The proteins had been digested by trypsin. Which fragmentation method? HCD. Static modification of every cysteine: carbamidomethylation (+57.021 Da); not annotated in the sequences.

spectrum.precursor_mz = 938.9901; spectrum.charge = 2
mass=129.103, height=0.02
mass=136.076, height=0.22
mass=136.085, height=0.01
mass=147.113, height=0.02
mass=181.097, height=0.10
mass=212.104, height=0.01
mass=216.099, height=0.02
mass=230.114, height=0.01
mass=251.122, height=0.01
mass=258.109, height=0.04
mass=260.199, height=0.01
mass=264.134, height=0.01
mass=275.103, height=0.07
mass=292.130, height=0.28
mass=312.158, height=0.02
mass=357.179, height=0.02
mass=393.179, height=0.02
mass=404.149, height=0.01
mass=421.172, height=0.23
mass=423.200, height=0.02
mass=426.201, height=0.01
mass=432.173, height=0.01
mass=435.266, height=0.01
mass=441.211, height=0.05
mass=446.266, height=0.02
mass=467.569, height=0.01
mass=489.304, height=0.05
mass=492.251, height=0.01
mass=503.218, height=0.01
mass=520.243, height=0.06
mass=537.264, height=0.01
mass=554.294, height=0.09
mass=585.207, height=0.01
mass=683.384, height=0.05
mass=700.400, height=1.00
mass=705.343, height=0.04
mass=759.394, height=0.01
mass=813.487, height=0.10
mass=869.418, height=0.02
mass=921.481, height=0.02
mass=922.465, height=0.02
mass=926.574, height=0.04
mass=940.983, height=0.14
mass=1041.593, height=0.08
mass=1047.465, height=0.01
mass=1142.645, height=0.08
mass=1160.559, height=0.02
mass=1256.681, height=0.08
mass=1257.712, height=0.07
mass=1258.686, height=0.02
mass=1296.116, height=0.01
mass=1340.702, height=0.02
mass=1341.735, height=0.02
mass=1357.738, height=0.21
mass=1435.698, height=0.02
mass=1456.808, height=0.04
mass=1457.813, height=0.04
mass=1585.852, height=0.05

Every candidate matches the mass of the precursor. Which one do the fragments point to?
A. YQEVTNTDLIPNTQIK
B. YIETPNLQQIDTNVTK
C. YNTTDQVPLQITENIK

A

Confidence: almost certain, 99%
Matched peaks:
* 147.113 = y1
* 260.199 = y2
* 489.304 = y4
* 700.400 = y6
* 813.487 = y7
* 926.574 = y8
* 1041.593 = y9
* 1142.645 = y10
* 1256.681 = y11
* 1357.738 = y12
* 1456.808 = y13
* 1585.852 = y14
* 292.130 = b2
* 421.172 = b3
* 520.243 = b4
* 129.103 = y1-H2O
* 683.384 = y6-NH3
* 1340.702 = y12-NH3
* 275.103 = b2-NH3
* 404.149 = b3-NH3
* 503.218 = b4-NH3
* 1047.465 = b9-NH3
* 1160.559 = b10-NH3
* 264.134 = a2
* 393.179 = a3
* 212.104 = int. PN
* 216.099 = int. TN
* 230.114 = int. TQ
* 258.109 = int. QE
* 357.179 = int. QEV
* 432.173 = int. TNTD
* 441.211 = int. PNTQ
* 554.294 = int. PNTQI
* 136.076 = imm. Y
* 1457.813 = y13 isotope